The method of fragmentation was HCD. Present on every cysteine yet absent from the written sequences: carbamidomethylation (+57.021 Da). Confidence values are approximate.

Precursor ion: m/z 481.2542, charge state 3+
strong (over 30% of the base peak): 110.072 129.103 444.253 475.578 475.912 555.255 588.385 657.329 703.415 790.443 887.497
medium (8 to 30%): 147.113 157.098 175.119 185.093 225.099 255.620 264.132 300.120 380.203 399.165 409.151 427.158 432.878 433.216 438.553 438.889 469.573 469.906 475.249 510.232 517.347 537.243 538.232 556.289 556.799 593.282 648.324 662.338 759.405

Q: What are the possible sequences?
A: KSDSHPSDALTRK 99%

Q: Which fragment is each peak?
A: immonium H (110.072); y1-18 (129.103); y1 (147.113); internal PS-28 (157.098); internal PS (185.093); internal SH (225.099); internal PSD (300.120); internal SDSH (427.158); y12(3+) (438.553); y12(3+) iso1 (438.889); y8(2+) (444.253); precursor-18(3+) (475.249); precursor-17(3+) (475.578); precursor-17(3+) iso1 (475.912); y4 (517.347); b5-18 (537.243); b5-17 (538.232); b5 (555.255); y5 (588.385); b12(2+) (648.324); y12(2+) (657.329); y6 (703.415); y7 (790.443); y8 (887.497)